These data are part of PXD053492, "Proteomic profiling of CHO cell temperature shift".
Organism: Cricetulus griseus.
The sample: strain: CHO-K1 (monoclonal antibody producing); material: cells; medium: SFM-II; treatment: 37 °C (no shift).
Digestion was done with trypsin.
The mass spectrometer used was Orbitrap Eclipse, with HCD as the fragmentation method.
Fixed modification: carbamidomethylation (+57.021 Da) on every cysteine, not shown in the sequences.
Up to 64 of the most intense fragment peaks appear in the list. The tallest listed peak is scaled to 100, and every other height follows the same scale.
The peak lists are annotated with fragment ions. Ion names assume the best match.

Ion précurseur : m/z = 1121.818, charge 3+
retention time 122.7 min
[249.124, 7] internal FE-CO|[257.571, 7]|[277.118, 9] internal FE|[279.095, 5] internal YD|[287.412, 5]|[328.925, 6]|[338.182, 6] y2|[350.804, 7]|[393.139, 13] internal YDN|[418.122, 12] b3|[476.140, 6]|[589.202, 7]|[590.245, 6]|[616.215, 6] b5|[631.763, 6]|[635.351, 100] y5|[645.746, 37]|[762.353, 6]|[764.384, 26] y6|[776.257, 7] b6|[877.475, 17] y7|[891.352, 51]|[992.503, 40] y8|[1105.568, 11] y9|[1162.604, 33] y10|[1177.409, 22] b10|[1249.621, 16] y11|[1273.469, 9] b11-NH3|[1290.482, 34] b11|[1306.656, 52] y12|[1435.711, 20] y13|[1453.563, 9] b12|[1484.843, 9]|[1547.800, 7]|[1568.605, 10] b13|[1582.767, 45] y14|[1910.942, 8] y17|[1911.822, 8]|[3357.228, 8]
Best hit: CPCPTCGTENIYDNVFEGSGIDLEPSLYR
Est. probability: 0.99
Chemical formula: C143H215N37O51S3
Calculated monoisotopic mass: 3362.4530 Da
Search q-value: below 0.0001
Neutral mass: 3362.432 Da
Order not shown by the fragments: C1-C3, P4-T5, G7-N10, N14-V15, P25-L27, Y28-R29